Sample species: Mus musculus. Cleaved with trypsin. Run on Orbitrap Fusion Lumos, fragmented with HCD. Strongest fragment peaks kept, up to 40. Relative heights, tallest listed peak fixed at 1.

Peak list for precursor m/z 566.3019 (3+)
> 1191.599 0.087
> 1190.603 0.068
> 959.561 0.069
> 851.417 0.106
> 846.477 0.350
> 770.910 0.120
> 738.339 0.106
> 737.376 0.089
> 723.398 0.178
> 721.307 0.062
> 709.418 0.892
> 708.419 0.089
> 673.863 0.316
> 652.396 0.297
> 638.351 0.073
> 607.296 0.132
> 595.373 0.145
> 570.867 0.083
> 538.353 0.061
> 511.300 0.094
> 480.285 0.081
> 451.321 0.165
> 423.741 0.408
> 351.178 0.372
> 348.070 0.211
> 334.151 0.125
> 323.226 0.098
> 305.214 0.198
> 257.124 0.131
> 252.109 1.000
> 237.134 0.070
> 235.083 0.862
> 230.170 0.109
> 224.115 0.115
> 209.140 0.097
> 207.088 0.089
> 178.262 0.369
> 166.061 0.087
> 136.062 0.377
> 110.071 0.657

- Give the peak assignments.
  y1 +K[TMTpro] at 451.321, y2 +S at 538.353, y3 +G at 595.373, y4 +G at 652.396, y5 +G at 709.418, y6 +H at 846.477, y6(2+) at 423.741, y7 +L at 959.561, y7(2+) at 480.285, y10(2+) +GQM at 638.351, y11(2+) +A at 673.863, y12(2+) +V at 723.398, b2 +NH at 252.109, b3 +V at 351.178, b6 +AGQ at 607.296, b7 +M at 738.339, b8 +L at 851.417, b2-NH3 at 235.083, b3-NH3 at 334.151, b7-NH3 at 721.307, a2 at 224.115, HV-CO internal at 209.140, HV internal at 237.134, AGQ internal at 257.124, imm H at 110.071, tag ion at 305.214

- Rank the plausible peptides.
  NHVAGQMLHGGGSK[TMTpro]
Confidence in the match: 99%

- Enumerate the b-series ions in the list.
  b2, b3, b6, b7 and b8.

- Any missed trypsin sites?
  None were missed.